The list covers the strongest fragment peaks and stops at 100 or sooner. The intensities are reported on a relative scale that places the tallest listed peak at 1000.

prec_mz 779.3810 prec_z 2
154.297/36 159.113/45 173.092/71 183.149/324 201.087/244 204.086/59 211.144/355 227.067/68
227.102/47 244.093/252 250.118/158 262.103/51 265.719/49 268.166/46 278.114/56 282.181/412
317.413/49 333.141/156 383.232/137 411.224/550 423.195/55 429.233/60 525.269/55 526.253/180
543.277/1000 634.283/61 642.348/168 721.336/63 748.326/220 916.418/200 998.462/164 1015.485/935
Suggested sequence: KDQDFNPAVPLAEN, 99%
Modified residues: none; Elemental formula: C68H104N18O24; Calculated mass: 1556.7471 Da; Error: +0.2 ppm; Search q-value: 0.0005; Protein: Prothrombin (F2, P00735); Order not fixed by the main ion series: K1-F5, P10-L11, E13-N14
Labelled peaks: y(5) 543.277 | b(9) 1015.485 | internal PLAE 411.224 | internal PLA 282.181 | internal PL 211.144 | internal PL-28 183.149 | y(2)-18 244.093 | internal AE 201.087 | b(6) 748.326 | b(8) 916.418 | y(5)-17 526.253 | y(6) 642.348 | b(9)-17 998.462 | y(3) 333.141 | internal AE-28 173.092 | b(5) 634.283 | y(5)-18 525.269 | b(7)(2+) 423.195 | y(2) 262.103 | b(2)-17 227.102 | internal PAV 268.166

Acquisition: Undigested sample; no protease applied. MS instrument: Q Exactive.